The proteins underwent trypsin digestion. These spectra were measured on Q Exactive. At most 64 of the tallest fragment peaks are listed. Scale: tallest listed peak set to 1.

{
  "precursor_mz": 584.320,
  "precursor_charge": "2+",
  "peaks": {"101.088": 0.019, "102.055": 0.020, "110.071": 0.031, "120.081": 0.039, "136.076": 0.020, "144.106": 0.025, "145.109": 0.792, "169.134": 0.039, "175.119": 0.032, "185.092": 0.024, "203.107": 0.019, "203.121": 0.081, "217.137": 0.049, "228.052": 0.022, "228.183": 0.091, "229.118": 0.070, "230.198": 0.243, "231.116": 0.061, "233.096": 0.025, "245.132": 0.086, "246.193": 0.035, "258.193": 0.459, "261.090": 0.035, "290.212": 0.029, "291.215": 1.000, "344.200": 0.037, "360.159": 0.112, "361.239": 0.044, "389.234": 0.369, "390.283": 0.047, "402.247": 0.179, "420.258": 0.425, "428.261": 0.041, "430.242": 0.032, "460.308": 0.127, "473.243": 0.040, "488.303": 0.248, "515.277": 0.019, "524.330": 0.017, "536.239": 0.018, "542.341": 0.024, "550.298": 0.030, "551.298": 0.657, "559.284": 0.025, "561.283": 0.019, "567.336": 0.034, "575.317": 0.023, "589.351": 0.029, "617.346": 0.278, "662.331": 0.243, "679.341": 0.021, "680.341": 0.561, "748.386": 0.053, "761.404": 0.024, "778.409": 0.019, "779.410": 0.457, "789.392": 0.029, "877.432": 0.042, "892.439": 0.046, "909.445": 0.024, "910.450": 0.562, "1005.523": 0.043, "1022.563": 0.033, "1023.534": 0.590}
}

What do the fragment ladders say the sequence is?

Precursor at m/z 584.320 and 2+, hence neutral mass 1166.625 Da.

The y-ion series, read from the C-terminus, with a start of 19.018 (water plus a proton):
y1 291.215: +272.197 = K(+144.10)
y2 420.258: +129.043 = E
y3 551.298: +131.040 = M
y4 680.341: +129.043 = E
y5 779.410: +99.069 = V
y6 910.450: +131.040 = M
Subtract the last y ion from the whole peptide (MH+): 257.18 = L/I with the terminal +144.10

Beginning at a proton (1.007), read the b ions from the N-terminus:
b1 258.193: +257.186 = L/I with the terminal +144.10
b2 389.234: +131.041 = M
b3 488.303: +99.069 = V
b4 617.346: +129.043 = E
b5 748.386: +131.040 = M
b6 877.432: +129.046 = E
What remains between the final b ion and the whole peptide (MH+, less water)? 272.19 = K(+144.10)

This spectrum was matched to [iTRAQ4plex]-LMVEMEK[iTRAQ4plex], which has a computed mass of 1166.628 Da. Note that the steps do not separate L from I.

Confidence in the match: 99%
Peak identities:
102.055 imm. E
145.109 cleaved tag
203.121 int MV-CO
229.118 int VE
230.198 a1
231.116 int MV
233.096 int EM-CO
258.193 b1
261.090 int EM
291.215 y1
360.159 int MVE
361.239 a2
389.234 b2
402.247 y2-H2O
420.258 y2
460.308 a3
488.303 b3
551.298 y3
575.317 prec-H2O++
589.351 a4
617.346 b4
662.331 y4-H2O
680.341 y4
748.386 b5
761.404 y5-H2O
779.410 y5
877.432 b6
892.439 y6-H2O
910.450 y6